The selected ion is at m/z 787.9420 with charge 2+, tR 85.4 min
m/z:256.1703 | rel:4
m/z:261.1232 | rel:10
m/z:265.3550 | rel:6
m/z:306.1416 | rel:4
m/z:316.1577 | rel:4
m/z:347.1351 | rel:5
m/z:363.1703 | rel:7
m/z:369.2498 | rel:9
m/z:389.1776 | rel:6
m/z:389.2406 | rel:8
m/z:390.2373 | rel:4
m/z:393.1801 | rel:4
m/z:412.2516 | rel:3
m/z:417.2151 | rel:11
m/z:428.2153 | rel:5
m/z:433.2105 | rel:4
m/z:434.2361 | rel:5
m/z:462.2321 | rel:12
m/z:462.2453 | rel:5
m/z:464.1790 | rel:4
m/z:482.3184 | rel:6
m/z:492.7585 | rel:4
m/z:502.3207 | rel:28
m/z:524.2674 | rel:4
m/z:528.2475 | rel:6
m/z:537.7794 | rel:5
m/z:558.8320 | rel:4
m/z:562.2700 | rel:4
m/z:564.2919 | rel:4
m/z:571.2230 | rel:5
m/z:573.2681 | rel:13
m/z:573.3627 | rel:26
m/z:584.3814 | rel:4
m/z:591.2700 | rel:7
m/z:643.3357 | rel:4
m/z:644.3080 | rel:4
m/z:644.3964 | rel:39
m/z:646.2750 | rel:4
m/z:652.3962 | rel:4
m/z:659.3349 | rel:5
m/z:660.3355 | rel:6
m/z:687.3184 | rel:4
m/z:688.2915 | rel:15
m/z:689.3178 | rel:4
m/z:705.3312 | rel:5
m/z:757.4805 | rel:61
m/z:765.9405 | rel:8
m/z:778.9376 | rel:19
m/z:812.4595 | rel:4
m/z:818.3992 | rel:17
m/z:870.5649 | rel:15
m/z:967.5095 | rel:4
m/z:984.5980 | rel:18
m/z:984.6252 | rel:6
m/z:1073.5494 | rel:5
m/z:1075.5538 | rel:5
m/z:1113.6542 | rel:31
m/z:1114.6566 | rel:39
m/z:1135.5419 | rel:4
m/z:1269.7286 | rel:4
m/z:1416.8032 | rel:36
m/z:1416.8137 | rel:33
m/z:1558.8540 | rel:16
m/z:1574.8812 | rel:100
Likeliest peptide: TGFGVENILAAIIEK (high, 99%)
Molecular formula: C72H119N17O22
Monoisotopic mass: 1573.8716 Da
Precursor mass error: -1.3 ppm
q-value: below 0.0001
Measured neutral mass: 1573.869 Da
Order not shown by the fragments: T1-G2, I13-K15
Marked peaks:
389.2406,y3+ +IEK
502.3207,y4+ +I
573.3627,y5+ +A
644.3964,y6+ +A
757.4805,y7+ +L
870.5649,y8+ +I
984.5980,y9+ +N
1113.6542,y10+ +E
1269.7286,y12+ +GV
1416.8137,y13+ +F
306.1416,b3+ +TGF
363.1703,b4+ +G
462.2321,b5+ +V
591.2700,b6+ +E
705.3312,b7+ +N
818.3992,b8+ +I
1073.5494,b11+ +LAA
573.2681,b6-H2O+
687.3184,b7-H2O+
688.2915,b7-NH3+
434.2361,a5+
778.9376,p-H2O++
1574.8812,p+
369.2498,internal ILAA
412.2516,internal NILA
433.2105,internal FGVE
1114.6566,y10+ M+1

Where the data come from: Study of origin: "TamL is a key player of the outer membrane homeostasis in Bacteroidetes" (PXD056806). Sample: Flavobacterium johnsoniae. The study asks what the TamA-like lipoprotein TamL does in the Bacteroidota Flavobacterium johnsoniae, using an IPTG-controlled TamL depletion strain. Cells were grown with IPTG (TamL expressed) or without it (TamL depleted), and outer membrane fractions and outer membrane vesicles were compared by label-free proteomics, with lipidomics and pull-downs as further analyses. The protease here was trypsin. Measurements were performed with timsTOF Pro as the instrument.